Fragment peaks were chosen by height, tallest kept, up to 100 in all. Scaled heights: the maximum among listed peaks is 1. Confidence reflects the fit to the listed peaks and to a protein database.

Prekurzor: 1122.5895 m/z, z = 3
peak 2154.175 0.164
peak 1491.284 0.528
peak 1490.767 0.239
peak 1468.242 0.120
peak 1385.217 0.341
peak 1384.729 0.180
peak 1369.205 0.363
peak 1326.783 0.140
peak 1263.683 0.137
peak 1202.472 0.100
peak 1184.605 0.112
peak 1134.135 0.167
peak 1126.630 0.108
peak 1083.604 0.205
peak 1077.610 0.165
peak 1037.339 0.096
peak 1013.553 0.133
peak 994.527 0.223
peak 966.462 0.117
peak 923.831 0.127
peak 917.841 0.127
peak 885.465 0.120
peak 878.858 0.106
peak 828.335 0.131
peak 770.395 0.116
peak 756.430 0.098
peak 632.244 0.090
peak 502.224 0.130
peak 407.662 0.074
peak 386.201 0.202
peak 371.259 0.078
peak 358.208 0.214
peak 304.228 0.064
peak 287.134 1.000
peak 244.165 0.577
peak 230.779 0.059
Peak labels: 244.165 y2 | 756.430 y7 | 885.465 y8 | 1013.553 y9 | 1126.630 y10 | 1326.783 y12 | 1134.135 y20²⁺ | 1384.729 y25²⁺ | 1490.767 y27²⁺ | 287.134 b3 | 386.201 b4 | 966.462 b10-H2O | 358.208 a4 | 502.224 int. PEFQ
Assignment: TGQVPDPTSTDNPEFQIVLSIIKEGLQVDPK, probability 0.90
Modified residues: none | Theoretical neutral mass: 3364.7402 Da | Mass error: +1.9 ppm | Intensity explained: 49% | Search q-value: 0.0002 | Measured neutral mass: 3364.747 Da | Residues whose order the peaks leave open: T1-Q3, P5-D6, P7-D11, N12-L19, S20-I21, G25-D29, P30-K31

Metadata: Species sampled: Arabidopsis thaliana. The peptides come from proteins digested with trypsin. Precursors were fragmented using HCD; instrument: Q Exactive.